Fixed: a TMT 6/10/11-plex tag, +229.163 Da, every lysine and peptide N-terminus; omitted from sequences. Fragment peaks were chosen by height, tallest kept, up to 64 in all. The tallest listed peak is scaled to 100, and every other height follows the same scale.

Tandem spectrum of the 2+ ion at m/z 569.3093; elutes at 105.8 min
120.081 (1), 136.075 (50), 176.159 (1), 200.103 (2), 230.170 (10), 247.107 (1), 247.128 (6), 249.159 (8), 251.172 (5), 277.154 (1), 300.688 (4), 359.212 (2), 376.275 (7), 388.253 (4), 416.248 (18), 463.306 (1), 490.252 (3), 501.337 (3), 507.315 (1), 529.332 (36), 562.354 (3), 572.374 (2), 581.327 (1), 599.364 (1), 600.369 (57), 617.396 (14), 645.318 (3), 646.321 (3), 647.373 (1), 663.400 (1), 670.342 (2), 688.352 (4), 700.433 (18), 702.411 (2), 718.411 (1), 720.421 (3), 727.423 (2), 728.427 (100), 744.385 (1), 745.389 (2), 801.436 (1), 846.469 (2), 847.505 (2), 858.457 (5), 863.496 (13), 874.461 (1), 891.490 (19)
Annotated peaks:
y2 +ID 247.128
b1 +W 416.248
b2 +L 529.332
b3 +A 600.369
b4 +Q 728.427
b5 +Y 891.490
b5-NH3 874.461
a1 388.253
a2 501.337
a3 572.374
a4 700.433
a5 863.496
int. AQ 200.103
int. YI-CO 249.159
int. YI 277.154
Imm-Y 136.075
tag ion 230.170
First choice: WLAQYID
How sure: 85%
Also possible: another sequence or form (prob. 15%)
Modified residues: only the fixed ones
Molecular formula: C52[13C]4H81N10[15N]O14
Calculated mass: 1136.6069 Da
Precursor error: -2.5 ppm
Matched intensity: 81%
Bond coverage: 5 of 6
Protein: small monomeric GTPase (Sar1, Q9NFN8)
Precursor neutral mass: 1136.604 Da

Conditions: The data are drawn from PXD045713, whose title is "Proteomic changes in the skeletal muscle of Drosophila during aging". Biological source: Drosophila melanogaster. Conditions of this sample: run type: fraction series; strain: w1118; material: thorax (skeletal muscle), male; mixed conditions: age 1 week and 8 weeks; fraction: 5. The proteins had been digested by trypsin. Instrument used: Orbitrap Fusion. Fragmentation used: HCD.